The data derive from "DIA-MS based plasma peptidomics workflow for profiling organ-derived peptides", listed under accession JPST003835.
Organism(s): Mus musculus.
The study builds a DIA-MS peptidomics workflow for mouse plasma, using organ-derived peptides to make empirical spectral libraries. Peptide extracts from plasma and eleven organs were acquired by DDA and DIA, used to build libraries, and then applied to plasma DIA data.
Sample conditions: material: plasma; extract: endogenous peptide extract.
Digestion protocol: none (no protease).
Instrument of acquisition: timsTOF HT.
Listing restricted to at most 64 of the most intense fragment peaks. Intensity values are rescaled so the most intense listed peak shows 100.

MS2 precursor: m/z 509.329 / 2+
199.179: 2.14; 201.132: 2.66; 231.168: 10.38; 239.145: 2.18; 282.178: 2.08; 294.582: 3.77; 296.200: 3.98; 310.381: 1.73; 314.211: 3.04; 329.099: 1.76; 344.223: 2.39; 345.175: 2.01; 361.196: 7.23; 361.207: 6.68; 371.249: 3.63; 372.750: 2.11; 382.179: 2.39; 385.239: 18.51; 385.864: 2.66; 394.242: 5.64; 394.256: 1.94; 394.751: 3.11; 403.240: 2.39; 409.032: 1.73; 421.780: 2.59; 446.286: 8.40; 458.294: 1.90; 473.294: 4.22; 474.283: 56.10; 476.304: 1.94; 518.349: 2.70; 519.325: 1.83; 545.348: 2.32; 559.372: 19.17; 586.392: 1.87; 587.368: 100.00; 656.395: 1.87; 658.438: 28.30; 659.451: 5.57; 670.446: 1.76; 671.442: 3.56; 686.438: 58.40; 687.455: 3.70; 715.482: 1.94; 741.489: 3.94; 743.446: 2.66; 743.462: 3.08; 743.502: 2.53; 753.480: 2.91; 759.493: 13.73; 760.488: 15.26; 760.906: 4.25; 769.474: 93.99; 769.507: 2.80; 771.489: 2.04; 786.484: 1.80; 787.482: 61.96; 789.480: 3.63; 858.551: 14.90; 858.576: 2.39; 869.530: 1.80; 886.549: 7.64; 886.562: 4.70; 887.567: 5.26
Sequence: RGFILVTVL (almost certain)
Chemical formula: C49H84N12O11 | Share of listed intensity explained: 76% | Bonds covered: 6 of 8 | Protein match: Indoleamine 2,3-dioxygenase 2 (Ido2, Q8R0V5) | Location: 165-173 | Organism: Mus musculus
Peak labels: y2 at 231.168; y3-H2O at 314.211; b3 at 361.196; b7-H2O^2 at 385.239; b7^2 at 394.242; a4 at 446.286; b4 at 474.283; a5 at 559.372; b5 at 587.368; a6 at 658.438; b6 at 686.438; b7-H2O at 769.474; b7 at 787.482; a8 at 858.551; b8-NH3 at 869.530; b8 at 886.549